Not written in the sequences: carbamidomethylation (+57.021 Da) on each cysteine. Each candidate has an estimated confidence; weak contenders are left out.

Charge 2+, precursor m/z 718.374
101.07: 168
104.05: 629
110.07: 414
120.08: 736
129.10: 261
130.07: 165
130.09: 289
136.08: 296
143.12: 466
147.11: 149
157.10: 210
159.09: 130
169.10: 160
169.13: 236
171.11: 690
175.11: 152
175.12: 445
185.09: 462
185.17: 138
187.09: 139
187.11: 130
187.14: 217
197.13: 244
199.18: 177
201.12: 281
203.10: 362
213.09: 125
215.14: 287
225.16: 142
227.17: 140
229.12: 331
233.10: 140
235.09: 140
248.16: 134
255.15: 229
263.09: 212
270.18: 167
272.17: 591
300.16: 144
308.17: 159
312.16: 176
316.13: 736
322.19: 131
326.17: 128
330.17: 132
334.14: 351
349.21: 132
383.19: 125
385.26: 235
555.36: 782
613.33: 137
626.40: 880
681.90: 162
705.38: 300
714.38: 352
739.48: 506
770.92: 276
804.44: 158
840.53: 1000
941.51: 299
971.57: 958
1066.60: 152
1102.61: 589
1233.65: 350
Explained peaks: y1 +R at 175.12, y2 +P at 272.17, y3 +L at 385.26, y5 +GL at 555.36, y6 +A at 626.40, y7 +L at 739.48, y8 +T at 840.53, y9 +M at 971.57, y10 +M at 1102.61, y11 +M at 1233.65, b2 +TT at 203.10, b3 +M at 334.14, y2-17 at 255.15, b2-18 at 185.09, b3-18 at 316.13, a2 at 175.11, internal-GL-28 at 143.12, internal-GL at 171.11, internal-TL-28 at 187.14, internal-TL-18 at 197.13, internal-LL-28 at 199.18, internal-TL at 215.14, internal-LL at 227.17, internal-TM at 233.10, internal-MM-28 at 235.09, internal-MM at 263.09, M immonium at 104.05
Suggested sequence: TTMMMTLAGLLPR
P(correct): 99%
Competing matches: none
PTMs: none | Molecular formula: C61H110N16O17S3 | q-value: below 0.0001 | Protein: ABC transport protein, ATP-binding component (FRAAL3531, Q0RJY6) | Protein positions: 59-71 | Species: Frankia alni | Neutral mass: 1434.733 Da | Order taken from the database: G9-L10

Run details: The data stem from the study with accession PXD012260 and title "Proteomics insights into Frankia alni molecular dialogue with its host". Sample species: Frankia alni ACN14a. Proteins briefly run into SDS-PAGE, excised as a single band, trypsin-digested; peptides analysed by nanoLC-MS/MS on a Q Exactive HF. Sample conditions: strain: ACN14a. For digestion, trypsin was used.